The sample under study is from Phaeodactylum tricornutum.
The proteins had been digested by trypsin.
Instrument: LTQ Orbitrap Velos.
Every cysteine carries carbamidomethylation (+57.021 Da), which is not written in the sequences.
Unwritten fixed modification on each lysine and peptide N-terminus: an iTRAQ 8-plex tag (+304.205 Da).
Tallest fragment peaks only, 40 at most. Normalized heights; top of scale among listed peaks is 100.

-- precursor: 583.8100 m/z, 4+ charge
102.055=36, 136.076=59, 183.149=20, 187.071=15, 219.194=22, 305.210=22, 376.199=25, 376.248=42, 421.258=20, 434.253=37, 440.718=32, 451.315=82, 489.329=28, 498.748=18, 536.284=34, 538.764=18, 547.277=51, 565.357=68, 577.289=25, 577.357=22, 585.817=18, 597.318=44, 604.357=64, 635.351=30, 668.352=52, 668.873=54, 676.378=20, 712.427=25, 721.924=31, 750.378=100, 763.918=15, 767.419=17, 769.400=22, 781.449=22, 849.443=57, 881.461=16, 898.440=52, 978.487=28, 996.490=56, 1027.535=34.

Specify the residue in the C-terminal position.
K, that is, lysine.

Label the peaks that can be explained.
451.32: y(1)+, 565.36: y(2)+, 712.43: y(3)+, 1027.54: y(6)+, 668.87: y(9)++, 376.25: b(1)+, 489.33: b(2)+, 604.36: b(3)+, 767.42: b(4)+, 881.46: b(5)+, 996.49: b(6)+, 978.49: b(6)-H2O+, 102.06: immonium E, 136.08: immonium Y, 305.21: cleaved tag

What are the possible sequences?
AIDYNDPIVGEEFNK [almost certain]

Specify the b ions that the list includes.
b1, b2, b3, b4, b5 and b6.